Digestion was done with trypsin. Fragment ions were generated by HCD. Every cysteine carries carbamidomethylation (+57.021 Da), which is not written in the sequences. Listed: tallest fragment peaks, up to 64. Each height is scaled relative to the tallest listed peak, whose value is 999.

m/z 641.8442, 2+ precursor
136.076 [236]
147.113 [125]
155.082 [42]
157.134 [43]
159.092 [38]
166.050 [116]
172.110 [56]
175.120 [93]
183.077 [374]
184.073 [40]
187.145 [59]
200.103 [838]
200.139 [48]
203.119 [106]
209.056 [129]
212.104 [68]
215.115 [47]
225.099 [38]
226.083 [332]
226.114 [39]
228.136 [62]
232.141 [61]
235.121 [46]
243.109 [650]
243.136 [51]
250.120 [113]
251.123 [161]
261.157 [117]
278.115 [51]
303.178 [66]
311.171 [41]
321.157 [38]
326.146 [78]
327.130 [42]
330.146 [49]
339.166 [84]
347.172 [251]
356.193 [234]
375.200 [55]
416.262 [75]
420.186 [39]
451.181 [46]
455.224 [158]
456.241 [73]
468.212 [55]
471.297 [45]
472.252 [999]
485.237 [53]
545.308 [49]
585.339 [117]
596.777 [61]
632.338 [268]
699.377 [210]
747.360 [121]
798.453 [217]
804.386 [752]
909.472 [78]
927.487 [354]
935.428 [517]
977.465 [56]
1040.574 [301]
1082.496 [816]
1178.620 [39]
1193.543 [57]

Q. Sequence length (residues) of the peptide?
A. Residue count: 11.

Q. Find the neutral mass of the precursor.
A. Neutral mass: 1281.674 Da; formula: (m/z − 1.00728) × 2.

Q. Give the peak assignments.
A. 147.113 is y1, 215.115 is a2, 225.099 is b2-H2O, 226.083 is b2-NH3, 243.109 is b2, 261.157 is y2, 326.146 is internal-PNN, 339.166 is b3-NH3, 356.193 is b3, 375.200 is y3, 455.224 is y4-NH3, 468.212 is b4-NH3, 472.252 is y4, 485.237 is b4, 585.339 is y5, 699.377 is y6, 798.453 is y7, 909.472 is y8-H2O, 927.487 is y8, 1040.574 is y9

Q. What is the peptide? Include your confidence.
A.
1. NQLEVNLPNNK (almost certain)
Another precursor seems to contribute: AQFMGDSELAGR/2 at m/z 641.30, with 175.120 is y1, 200.103 is b2, 232.141 is y2, 303.178 is y3, 347.172 is b3, 416.262 is y4, 545.308 is y5, 632.338 is y6, 747.360 is y7, 804.386 is y8, 935.428 is y9, 1082.496 is y10